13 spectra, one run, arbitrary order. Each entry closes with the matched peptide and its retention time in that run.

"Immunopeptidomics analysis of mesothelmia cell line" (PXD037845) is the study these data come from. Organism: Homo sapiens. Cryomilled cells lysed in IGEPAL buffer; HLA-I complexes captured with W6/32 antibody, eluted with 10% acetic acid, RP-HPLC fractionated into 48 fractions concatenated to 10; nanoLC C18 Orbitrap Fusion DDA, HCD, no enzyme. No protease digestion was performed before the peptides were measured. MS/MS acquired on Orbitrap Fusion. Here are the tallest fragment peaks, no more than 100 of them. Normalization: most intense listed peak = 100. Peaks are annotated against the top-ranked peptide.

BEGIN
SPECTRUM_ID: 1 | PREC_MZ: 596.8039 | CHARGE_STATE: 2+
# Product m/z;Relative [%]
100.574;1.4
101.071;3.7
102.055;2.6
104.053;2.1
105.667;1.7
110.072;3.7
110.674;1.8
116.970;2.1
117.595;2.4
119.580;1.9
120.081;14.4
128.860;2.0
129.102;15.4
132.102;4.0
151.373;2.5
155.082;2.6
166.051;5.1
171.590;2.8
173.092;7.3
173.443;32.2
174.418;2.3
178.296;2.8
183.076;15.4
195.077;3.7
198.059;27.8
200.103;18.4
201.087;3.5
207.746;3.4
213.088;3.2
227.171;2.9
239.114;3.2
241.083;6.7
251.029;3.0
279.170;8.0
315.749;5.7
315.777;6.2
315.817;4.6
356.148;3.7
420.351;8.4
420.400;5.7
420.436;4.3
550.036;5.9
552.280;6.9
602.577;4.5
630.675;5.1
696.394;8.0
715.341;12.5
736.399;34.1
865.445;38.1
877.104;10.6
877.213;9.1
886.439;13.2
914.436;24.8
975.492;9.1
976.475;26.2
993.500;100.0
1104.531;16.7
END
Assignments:
y(1) 132.102
y(2) 279.170
y(6) 736.399
y(7) 865.445
y(8) 993.500
b(2) 200.103
b(8) 914.436
y(8)-H2O 975.492
y(8)-NH3 976.475
y(9)-NH3 1104.531
y(9)-H2O 2+ 552.280
b(2)-NH3 183.076
a(8) 886.439
internal EA-CO 173.092
internal EA 201.087
imm. Q 101.071
imm. E 102.055
imm. F 120.081
Leading candidate: AQQEARTEFL
ID confidence: 0.99
Elution time: 39.9 minutes

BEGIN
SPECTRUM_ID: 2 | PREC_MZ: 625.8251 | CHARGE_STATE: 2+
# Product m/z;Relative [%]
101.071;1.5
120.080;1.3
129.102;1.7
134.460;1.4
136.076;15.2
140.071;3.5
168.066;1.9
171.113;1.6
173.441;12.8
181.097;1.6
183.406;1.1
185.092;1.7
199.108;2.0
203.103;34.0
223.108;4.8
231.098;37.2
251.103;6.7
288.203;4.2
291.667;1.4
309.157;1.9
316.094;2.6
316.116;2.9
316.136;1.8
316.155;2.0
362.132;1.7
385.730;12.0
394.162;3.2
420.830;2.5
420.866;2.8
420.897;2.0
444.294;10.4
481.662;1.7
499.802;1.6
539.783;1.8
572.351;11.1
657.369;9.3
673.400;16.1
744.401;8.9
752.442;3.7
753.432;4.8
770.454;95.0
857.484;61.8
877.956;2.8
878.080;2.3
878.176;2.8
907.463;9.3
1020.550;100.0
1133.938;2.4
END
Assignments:
y(2) 288.203
y(4) 444.294
y(5) 572.351
y(6) 673.400
y(7) 770.454
y(7) 2+ 385.730
y(8) 857.484
y(9) 1020.550
b(2) 231.098
b(3) 394.162
y(7)-H2O 752.442
y(7)-NH3 753.432
a(2) 203.103
internal PT-CO 171.113
internal PT-H2O 181.097
internal SP 185.092
internal PT 199.108
internal YS-CO 223.108
internal YS 251.103
imm. Q 101.071
imm. Y 136.076
Leading candidate: TEYSPTQGVRI
ID confidence: 0.99
Elution time: 45.4 minutes

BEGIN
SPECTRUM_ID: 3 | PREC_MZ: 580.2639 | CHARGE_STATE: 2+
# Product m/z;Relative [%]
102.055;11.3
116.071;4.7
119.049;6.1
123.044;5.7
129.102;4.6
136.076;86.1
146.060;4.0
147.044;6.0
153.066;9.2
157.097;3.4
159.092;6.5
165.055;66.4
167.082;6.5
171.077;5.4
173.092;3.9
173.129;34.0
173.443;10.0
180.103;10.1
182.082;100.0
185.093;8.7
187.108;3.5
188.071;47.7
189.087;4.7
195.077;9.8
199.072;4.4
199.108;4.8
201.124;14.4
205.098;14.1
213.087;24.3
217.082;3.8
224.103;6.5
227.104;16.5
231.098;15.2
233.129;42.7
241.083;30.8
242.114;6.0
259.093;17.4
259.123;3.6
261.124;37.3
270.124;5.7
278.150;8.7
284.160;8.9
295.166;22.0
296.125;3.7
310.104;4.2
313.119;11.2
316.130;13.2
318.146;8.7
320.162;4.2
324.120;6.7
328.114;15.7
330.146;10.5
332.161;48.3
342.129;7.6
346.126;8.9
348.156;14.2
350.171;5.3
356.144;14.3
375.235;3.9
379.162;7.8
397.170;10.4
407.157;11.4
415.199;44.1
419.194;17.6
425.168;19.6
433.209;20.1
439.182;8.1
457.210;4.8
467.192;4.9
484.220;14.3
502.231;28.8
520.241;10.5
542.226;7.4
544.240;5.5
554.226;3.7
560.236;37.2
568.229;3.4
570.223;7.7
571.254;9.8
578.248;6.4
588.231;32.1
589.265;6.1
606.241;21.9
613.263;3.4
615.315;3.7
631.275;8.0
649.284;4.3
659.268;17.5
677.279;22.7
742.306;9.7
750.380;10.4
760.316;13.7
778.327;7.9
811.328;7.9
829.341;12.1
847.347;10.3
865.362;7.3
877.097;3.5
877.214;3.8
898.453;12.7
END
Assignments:
y(1) 182.082
y(2) 295.166
b(2) 259.093
b(3) 346.126
b(5) 606.241
b(6) 677.279
b(7) 778.327
b(8) 865.362
b(2)-H2O 241.083
b(3)-H2O 328.114
b(4)-H2O 425.168
b(5)-H2O 588.231
b(6)-H2O 659.268
b(7)-H2O 760.316
b(8)-H2O 847.347
a(1) 102.055
a(2) 231.098
a(5) 578.248
a(6) 649.284
precursor-H2O 2+ 571.254
internal SPY-H2O 330.146
internal PYA 332.161
internal SPY 348.156
internal SPYA 419.194
internal PYAT 433.209
internal PYATS 520.241
imm. Y 136.076
Leading candidate: EESPYATSLY
ID confidence: 0.99
Elution time: 64.7 minutes

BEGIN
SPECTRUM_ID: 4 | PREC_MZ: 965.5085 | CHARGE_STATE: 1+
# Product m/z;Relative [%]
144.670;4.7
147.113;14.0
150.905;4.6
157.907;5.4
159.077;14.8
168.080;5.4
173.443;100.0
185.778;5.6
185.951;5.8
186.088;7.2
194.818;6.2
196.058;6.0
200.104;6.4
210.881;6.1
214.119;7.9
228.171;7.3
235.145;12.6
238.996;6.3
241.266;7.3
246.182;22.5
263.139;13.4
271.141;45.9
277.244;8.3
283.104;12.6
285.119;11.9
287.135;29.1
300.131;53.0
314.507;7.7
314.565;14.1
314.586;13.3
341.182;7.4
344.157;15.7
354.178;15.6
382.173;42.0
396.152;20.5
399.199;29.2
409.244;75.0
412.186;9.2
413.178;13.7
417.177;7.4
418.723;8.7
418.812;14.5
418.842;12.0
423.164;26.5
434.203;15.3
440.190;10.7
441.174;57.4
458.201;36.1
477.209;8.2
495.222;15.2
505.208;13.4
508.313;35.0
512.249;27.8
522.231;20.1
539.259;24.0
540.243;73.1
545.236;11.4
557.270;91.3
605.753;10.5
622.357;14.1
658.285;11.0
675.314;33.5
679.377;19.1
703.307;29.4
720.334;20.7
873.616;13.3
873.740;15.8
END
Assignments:
y(1) 147.113
y(2) 246.182
y(3) 409.244
y(4) 508.313
y(5) 622.357
y(6) 679.377
b(2) 159.077
b(3) 287.135
b(4) 344.157
b(5) 458.201
b(6) 557.270
b(7) 720.334
y(2)-H2O 228.171
b(5)-H2O 440.190
b(5)-NH3 441.174
b(6)-H2O 539.259
b(6)-NH3 540.243
b(7)-NH3 703.307
internal QG 186.088
internal AQ 200.104
internal NV 214.119
internal VY-CO 235.145
internal VY 263.139
internal GNV 271.141
internal QGN 300.131
internal QGNV 399.199
internal GNVY 434.203
Leading candidate: SAQGNVYVK
ID confidence: 0.99
Elution time: 22.8 minutes

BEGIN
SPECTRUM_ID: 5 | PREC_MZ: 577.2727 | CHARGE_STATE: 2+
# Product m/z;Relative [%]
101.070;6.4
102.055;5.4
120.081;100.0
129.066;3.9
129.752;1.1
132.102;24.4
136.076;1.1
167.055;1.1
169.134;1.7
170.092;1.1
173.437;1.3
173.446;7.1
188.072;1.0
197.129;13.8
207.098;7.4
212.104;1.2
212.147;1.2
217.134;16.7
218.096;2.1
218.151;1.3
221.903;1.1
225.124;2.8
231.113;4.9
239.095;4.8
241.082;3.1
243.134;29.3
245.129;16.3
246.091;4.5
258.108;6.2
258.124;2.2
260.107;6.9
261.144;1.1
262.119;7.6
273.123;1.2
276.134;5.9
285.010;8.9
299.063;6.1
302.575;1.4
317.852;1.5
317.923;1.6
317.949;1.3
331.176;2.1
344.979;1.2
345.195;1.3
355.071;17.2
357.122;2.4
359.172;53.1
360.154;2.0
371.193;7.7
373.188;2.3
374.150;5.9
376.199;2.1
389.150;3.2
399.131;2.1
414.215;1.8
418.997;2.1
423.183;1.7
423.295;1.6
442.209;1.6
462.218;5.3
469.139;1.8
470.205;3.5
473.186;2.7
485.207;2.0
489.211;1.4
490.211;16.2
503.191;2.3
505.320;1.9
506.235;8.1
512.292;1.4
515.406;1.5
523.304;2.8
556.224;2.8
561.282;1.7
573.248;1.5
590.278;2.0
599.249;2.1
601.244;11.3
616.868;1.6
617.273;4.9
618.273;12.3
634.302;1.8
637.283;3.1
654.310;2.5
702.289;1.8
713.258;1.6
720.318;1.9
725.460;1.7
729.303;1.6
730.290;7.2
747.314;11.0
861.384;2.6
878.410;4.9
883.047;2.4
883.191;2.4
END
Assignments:
y(1) 132.102
y(2) 261.144
y(7) 878.410
b(2) 129.066
b(3) 276.134
b(4) 373.188
b(6) 634.302
y(2)-H2O 243.134
y(3)-H2O 371.193
y(7)-NH3 861.384
b(3)-H2O 258.124
b(6)-NH3 617.273
a(2) 101.070
internal PFN 359.172
internal NMQ 374.150
internal MQE 389.150
internal PFNM 490.211
internal NMQE 503.191
internal PFNMQ 618.273
internal PFNMQE 747.314
imm. E 102.055
imm. F 120.081
Leading candidate: GAFPFNMQEL
ID confidence: 0.99
Elution time: 97.4 minutes

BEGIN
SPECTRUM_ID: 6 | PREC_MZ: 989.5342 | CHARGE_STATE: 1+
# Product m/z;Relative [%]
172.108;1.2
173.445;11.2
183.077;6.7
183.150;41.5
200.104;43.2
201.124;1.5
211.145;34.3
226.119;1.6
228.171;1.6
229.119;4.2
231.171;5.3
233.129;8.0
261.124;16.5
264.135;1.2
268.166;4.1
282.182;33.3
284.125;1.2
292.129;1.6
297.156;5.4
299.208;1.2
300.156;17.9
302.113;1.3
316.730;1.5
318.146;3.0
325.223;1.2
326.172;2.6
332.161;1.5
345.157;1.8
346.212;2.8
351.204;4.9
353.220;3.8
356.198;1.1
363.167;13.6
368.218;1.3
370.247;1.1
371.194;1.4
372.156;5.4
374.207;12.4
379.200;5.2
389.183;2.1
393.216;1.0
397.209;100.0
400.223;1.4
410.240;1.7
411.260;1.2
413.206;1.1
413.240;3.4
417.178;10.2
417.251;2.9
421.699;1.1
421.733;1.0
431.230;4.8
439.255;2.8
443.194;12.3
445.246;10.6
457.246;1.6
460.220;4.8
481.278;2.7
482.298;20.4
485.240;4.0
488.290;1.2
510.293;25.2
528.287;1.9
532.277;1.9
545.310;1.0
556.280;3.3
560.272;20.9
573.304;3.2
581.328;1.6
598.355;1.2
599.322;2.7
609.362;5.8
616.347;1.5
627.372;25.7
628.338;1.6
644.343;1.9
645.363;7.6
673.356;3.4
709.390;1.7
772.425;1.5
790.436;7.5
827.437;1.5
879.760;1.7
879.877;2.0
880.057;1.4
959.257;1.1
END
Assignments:
y(2) 231.171
y(6) 627.372
y(7) 790.436
b(2) 200.104
b(3) 363.167
b(4) 460.220
b(5) 573.304
b(6) 644.343
y(6)-H2O 609.362
y(7)-H2O 772.425
b(4)-NH3 443.194
b(5)-NH3 556.280
a(2) 172.108
a(5) 545.310
a(6) 616.347
internal PIA 282.182
internal IAD 300.156
internal YPI 374.207
internal QYP 389.183
internal PIAD 397.209
internal IADL 413.240
internal YPIA 445.246
internal PIADL 510.293
Leading candidate: AQYPIADLV
ID confidence: 0.99
Elution time: 83.2 minutes

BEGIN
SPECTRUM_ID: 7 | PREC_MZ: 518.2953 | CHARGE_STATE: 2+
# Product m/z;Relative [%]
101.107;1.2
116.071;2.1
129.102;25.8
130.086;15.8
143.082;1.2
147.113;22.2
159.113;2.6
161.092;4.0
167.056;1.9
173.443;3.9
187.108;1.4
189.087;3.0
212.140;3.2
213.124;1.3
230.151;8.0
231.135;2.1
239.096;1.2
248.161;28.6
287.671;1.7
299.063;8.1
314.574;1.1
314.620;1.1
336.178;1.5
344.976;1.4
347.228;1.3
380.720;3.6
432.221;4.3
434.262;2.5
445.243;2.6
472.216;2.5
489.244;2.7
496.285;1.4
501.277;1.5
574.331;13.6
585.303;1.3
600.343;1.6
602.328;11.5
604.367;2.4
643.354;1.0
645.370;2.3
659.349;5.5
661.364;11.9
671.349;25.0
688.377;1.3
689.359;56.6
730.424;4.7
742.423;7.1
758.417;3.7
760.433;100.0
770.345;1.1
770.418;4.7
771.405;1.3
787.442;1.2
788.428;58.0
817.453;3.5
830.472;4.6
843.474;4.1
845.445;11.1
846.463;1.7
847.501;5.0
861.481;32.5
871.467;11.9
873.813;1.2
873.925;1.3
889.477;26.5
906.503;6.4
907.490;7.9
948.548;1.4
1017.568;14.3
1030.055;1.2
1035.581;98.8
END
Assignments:
y(1) 147.113
y(2) 248.161
y(3) 347.228
y(4) 434.262
y(6) 604.367
y(8) 847.501
y(9) 948.548
b(2) 189.087
b(4) 432.221
b(5) 489.244
b(6) 602.328
b(7) 689.359
b(8) 788.428
b(9) 889.477
b(9) 2+ 445.243
y(1)-H2O 129.102
y(1)-NH3 130.086
y(2)-H2O 230.151
y(2)-NH3 231.135
y(8)-NH3 830.472
b(5)-NH3 472.216
b(6)-NH3 585.303
b(7)-H2O 671.349
b(7)-H2O 2+ 336.178
b(8)-H2O 770.418
b(8)-NH3 771.405
b(9)-H2O 871.467
a(2) 161.092
a(6) 574.331
a(7) 661.364
a(8) 760.433
a(9) 861.481
precursor 1035.581
internal SV-CO 159.113
internal SV 187.108
imm. K 101.107
Leading candidate: STSRGISVTK
ID confidence: 0.99
Elution time: 20.0 minutes

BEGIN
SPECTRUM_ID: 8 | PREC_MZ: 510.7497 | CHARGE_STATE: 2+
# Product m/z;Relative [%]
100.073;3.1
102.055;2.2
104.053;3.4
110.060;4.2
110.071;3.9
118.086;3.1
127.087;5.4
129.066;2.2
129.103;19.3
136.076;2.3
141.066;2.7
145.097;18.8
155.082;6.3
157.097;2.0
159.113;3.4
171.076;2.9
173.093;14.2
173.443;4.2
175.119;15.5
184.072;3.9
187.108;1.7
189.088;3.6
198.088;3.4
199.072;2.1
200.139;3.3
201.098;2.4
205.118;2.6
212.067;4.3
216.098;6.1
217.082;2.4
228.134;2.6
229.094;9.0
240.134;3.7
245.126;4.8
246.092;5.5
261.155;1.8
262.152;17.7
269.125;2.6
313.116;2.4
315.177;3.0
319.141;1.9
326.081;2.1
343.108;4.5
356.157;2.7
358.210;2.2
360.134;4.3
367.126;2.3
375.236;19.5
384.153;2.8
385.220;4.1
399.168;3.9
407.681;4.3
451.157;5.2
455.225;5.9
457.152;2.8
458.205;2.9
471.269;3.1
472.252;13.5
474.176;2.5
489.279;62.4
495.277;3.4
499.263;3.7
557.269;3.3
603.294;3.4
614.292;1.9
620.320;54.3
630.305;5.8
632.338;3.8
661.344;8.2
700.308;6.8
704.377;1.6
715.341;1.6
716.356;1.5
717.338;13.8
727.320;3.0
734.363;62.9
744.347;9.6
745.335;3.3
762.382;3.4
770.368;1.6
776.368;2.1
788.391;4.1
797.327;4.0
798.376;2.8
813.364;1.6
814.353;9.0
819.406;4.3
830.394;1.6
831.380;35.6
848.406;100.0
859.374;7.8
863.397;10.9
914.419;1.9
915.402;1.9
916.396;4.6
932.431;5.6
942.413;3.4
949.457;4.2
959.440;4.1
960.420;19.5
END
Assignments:
y(1) 175.119
y(2) 262.152
y(3) 375.236
y(4) 489.279
y(5) 620.320
y(6) 734.363
y(7) 848.406
y(8) 949.457
b(2) 173.093
y(2)-NH3 245.126
y(3)-NH3 358.210
y(4)-H2O 471.269
y(4)-NH3 472.252
y(5)-NH3 603.294
y(6)-H2O 716.356
y(6)-NH3 717.338
y(7)-H2O 830.394
y(7)-NH3 831.380
y(8)-NH3 932.431
b(2)-H2O 155.082
b(3)-H2O 269.125
b(4)-NH3 384.153
a(2) 145.097
internal TN-H2O 198.088
internal NL-CO 200.139
internal NN-CO 201.098
internal TN 216.098
internal NL 228.134
internal NN 229.094
internal NM 246.092
internal NNM 360.134
internal NNMN 474.176
imm. M 104.053
Leading candidate: ATNNMNLSR
ID confidence: 0.99
Elution time: 23.7 minutes

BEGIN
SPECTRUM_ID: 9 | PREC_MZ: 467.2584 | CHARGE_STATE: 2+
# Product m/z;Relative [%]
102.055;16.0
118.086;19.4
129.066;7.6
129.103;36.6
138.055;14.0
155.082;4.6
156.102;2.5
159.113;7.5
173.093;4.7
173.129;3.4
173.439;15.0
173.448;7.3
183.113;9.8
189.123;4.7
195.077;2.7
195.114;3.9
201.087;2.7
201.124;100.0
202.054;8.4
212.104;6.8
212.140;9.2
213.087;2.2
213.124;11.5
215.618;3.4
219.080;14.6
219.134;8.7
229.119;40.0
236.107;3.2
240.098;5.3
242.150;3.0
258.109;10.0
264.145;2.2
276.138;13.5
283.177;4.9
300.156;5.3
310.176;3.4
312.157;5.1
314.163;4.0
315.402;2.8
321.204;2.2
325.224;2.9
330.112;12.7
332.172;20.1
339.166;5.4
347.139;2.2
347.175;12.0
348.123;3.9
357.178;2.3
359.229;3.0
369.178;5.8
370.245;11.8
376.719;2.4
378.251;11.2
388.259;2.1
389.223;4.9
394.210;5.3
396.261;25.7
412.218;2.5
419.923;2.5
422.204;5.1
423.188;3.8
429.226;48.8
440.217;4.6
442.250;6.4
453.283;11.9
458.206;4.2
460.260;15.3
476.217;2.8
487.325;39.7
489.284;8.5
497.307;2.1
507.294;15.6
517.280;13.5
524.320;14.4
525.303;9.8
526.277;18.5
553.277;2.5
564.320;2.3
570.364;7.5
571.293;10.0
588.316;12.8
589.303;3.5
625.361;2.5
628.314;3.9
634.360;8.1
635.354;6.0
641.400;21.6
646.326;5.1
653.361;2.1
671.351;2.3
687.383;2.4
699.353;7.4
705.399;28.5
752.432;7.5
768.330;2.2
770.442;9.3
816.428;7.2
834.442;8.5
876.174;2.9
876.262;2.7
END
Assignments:
y(1) 118.086
y(2) 189.123
y(4) 359.229
y(5) 487.325
y(6) 634.360
y(7) 705.399
y(8) 834.442
b(2) 229.119
b(3) 300.156
b(8) 816.428
y(6)-CH4SO 570.364
y(7)-CH4SO 641.400
y(8)-CH4SO 770.442
b(6)-NH3 671.351
b(8)-CH4SO 752.432
a(2) 201.124
internal LGA 242.150
internal EAM(+15.99)-H2O 330.112
internal AM(+15.99)K 347.175
internal EAM(+15.99) 348.123
internal KLGA 370.245
internal M(+15.99)KL 389.223
internal AM(+15.99)KL 460.260
internal EAM(+15.99)K 476.217
imm. E 102.055
Leading candidate: VEAM(+15.99)KLGAV
ID confidence: 0.99
Elution time: 31.2 minutes

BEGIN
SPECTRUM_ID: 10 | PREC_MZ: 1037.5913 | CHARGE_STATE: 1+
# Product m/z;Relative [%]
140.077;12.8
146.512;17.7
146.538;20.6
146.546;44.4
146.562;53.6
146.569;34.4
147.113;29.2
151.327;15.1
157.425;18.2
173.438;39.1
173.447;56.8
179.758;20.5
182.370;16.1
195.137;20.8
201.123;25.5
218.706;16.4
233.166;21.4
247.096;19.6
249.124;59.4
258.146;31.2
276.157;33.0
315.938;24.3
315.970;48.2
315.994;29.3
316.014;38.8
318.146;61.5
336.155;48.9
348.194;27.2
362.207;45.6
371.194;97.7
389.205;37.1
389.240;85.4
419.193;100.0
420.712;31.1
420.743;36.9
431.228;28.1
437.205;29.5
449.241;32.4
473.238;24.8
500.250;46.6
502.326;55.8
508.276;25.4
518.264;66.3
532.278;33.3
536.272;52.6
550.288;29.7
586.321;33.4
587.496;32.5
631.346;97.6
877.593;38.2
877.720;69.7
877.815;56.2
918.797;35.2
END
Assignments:
y(1) 147.113
y(2) 276.157
y(3) 389.240
y(4) 502.326
b(2) 201.123
b(4) 389.205
b(5) 536.272
y(2)-H2O 258.146
b(4)-H2O 371.194
b(5)-H2O 518.264
b(6)-H2O 631.346
a(5) 508.276
internal STF-H2O 318.146
internal STF 336.155
internal TFI 362.207
internal TSTF 437.205
internal STFI 449.241
Leading candidate: VTSTFIIEK
ID confidence: 0.99
Elution time: 44.8 minutes

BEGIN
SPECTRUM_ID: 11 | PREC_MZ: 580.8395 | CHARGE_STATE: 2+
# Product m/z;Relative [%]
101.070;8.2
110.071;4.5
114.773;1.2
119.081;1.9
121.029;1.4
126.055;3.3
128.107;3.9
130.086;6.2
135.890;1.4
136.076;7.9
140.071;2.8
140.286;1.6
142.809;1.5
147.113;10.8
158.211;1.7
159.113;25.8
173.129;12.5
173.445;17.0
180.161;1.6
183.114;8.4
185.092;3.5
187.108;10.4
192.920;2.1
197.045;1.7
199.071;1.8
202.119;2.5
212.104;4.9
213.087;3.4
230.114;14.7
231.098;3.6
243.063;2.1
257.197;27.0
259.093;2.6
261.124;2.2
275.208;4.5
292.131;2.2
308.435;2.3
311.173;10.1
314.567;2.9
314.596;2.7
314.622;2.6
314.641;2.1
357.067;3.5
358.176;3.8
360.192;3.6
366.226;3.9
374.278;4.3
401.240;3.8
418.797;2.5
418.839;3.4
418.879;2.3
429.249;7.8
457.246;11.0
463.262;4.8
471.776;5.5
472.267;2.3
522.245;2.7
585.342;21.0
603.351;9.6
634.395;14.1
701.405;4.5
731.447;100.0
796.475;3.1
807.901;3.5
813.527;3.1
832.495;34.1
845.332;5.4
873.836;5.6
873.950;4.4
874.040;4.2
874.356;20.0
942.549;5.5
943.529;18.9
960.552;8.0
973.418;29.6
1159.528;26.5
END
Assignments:
y(1) 147.113
y(2) 275.208
y(3) 374.278
y(5) 634.395
y(6) 731.447
y(6) 2+ 366.226
y(7) 832.495
y(8) 960.552
y(1)-NH3 130.086
y(2)-H2O 257.197
y(8)-H2O 942.549
y(8)-NH3 943.529
y(8)-H2O 2+ 471.776
y(8)-NH3 2+ 472.267
b(2)-H2O 183.114
b(3)-H2O 311.173
a(2) 173.129
internal TQ-CO 202.119
internal TQ-H2O 212.104
internal TQ 230.114
internal PY 261.124
internal PPY 358.176
internal PYV 360.192
internal PPYV 457.246
internal PPYVK 585.342
imm. Q 101.070
imm. Y 136.076
Leading candidate: VTQTPPYVKK
ID confidence: 0.99
Elution time: 23.3 minutes

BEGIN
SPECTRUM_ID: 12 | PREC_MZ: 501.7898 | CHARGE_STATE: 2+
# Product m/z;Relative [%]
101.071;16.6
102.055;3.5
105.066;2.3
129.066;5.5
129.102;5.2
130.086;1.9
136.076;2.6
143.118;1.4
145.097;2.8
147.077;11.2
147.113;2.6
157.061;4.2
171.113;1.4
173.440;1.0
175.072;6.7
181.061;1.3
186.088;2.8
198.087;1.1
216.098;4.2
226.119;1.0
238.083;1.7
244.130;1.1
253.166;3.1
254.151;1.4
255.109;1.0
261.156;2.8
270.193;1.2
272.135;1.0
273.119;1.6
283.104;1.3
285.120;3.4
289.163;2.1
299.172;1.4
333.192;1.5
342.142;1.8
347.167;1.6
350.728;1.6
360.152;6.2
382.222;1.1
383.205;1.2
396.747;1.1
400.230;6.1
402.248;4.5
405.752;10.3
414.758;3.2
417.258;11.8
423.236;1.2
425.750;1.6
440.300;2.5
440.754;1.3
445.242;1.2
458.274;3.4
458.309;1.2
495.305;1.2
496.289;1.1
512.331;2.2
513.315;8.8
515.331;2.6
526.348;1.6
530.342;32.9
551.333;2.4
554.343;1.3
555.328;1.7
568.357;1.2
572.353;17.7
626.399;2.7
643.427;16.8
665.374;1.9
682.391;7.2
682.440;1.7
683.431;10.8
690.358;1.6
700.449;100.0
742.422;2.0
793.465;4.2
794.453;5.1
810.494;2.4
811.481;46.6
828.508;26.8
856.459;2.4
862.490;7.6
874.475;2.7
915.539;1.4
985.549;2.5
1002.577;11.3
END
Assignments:
y(1) 147.113
y(2) 261.156
y(3) 417.258
y(4) 530.342
y(5) 643.427
y(6) 700.449
y(6) 2+ 350.728
y(7) 828.508
y(7) 2+ 414.758
y(8) 915.539
y(8) 2+ 458.274
b(2) 175.072
b(4) 360.152
b(7) 742.422
b(8) 856.459
y(1)-H2O 129.102
y(1)-NH3 130.086
y(2)-NH3 244.130
y(3)-NH3 400.230
y(4)-H2O 512.331
y(4)-NH3 513.315
y(5)-NH3 626.399
y(7)-NH3 811.481
b(2)-H2O 157.061
b(3)-H2O 285.120
b(4)-H2O 342.142
a(2) 147.077
precursor 1002.577
internal GI-CO 143.118
internal GI 171.113
internal QG 186.088
internal SQ-H2O 198.087
internal SQ 216.098
internal SQG-H2O 255.109
internal IR 270.193
internal SQG 273.119
internal QGI 299.172
internal GIIR 440.300
imm. Q 101.071
Leading candidate: SSQGIIRNK
ID confidence: 0.99
Elution time: 19.5 minutes

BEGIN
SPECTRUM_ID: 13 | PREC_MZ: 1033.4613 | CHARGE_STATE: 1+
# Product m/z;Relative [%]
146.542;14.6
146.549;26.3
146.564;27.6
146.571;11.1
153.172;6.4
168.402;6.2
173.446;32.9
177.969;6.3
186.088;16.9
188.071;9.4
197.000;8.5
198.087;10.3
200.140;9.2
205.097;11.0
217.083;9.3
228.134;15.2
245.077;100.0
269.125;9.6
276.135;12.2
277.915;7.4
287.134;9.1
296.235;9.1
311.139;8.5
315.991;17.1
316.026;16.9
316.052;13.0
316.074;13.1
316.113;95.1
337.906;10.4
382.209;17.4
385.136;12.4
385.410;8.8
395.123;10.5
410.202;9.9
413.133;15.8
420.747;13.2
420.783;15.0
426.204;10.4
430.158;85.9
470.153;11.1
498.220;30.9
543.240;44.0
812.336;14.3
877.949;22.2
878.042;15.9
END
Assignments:
y(1) 205.097
y(2) 276.135
b(2) 245.077
b(3) 316.113
b(4) 430.158
b(5) 543.240
b(9)-NH3 812.336
a(2) 217.083
internal AN 186.088
internal NI-CO 200.140
internal NI 228.134
internal GASA 287.134
Leading candidate: DEANIGASAW
ID confidence: 0.99
Elution time: 71.1 minutes